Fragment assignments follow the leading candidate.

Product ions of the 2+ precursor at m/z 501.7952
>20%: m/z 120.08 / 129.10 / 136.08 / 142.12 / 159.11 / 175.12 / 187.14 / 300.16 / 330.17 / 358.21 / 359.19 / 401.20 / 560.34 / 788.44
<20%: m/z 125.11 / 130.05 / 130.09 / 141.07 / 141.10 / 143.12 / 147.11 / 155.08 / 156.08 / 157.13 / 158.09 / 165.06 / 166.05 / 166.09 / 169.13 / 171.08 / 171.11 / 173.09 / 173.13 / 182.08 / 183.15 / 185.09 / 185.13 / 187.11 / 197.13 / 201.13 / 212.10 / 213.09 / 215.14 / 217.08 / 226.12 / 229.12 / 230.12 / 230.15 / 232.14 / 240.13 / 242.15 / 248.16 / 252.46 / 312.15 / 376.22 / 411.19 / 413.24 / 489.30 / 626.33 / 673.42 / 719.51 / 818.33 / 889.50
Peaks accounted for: 147.11 y1 +K, 248.16 y2 +T, 376.22 y3 +Q, 489.30 y4 +I, 560.34 y5 +A, 673.42 y6 +L, 788.44 y7 +D, 889.50 y8 +T, 215.14 b2 +IT, 330.17 b3 +D, 129.10 y1-H2O, 130.09 y1-NH3, 230.15 y2-H2O, 358.21 y3-H2O, 359.19 y3-NH3, 197.13 b2-H2O, 312.15 b3-H2O, 187.14 a2, 300.16 internal DLA, 401.20 internal TDLA, 413.24 internal DLAI
Peptide candidates:
1. ITDLAIQTK - secure
PTMs: none
Formula: C44H79N11O15
Calculated monoisotopic mass: 1001.5757 Da
Precursor error: +0.1 ppm
Share of listed intensity explained: 49%
Bond coverage: 8 of 8
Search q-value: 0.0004
Neutral mass: 1001.576 Da
Specificity: one end was not made by the enzyme
Order not shown by the fragments: none

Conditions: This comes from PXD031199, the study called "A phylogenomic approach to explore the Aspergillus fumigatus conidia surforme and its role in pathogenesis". Experimental condition: material: conidial surface peptides (trypsin shaving); medium: potato dextrose agar. The digesting enzyme was trypsin. Instrument of acquisition: Q Exactive HF.